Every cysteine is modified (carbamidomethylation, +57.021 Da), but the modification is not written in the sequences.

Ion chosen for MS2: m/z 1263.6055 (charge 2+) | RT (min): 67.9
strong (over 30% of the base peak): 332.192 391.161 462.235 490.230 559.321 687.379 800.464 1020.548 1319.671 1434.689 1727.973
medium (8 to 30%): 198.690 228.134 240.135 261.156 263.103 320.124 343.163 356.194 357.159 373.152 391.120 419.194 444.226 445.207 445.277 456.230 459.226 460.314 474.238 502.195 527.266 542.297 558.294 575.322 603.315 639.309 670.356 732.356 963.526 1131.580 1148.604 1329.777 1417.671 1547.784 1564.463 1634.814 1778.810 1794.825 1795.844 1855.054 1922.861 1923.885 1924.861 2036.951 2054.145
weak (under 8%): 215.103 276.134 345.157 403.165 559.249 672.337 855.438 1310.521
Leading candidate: AGFDVIECSIDGNQGYLQNIANK, very strong, 99%
PTMs: only the fixed ones; Chemical formula: C108H168N30O38S; Calculated monoisotopic mass: 2525.1857 Da; Precursor mass error: +4.3 ppm; Explained intensity: 66%; Observed mass: 2525.196 Da; Residues whose order the peaks leave open: A1-F3, G12-N13, N22-K23
Labelled peaks: 261.156 -> y2, 332.192 -> y3, 445.277 -> y4, 559.321 -> y5, 687.379 -> y6, 800.464 -> y7, 963.526 -> y8, 1020.548 -> y9, 1148.604 -> y10, 1319.671 -> y12, 1434.689 -> y13, 1547.784 -> y14, 1634.814 -> y15, 1923.885 -> y17, 276.134 -> b3, 391.161 -> b4, 490.230 -> b5, 603.315 -> b6, 732.356 -> b7, 542.297 -> y5-17, 670.356 -> y6-17, 1131.580 -> y10-17, 1417.671 -> y13-17, 373.152 -> b4-18, 462.235 -> a5, 575.322 -> a6, 215.103 -> int DV, 228.134 -> int NI, 263.103 -> int FD, 320.124 -> int GFD, 356.194 -> int LQN, 403.165 -> int IEC, 419.194 -> int GFDV

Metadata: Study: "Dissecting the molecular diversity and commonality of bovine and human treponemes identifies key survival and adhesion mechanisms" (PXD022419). Conditions of this sample: organism: Treponema phagedenis; material: cell pellet. The peptides come from proteins digested with trypsin. The experiment used Q Exactive as its mass spectrometer.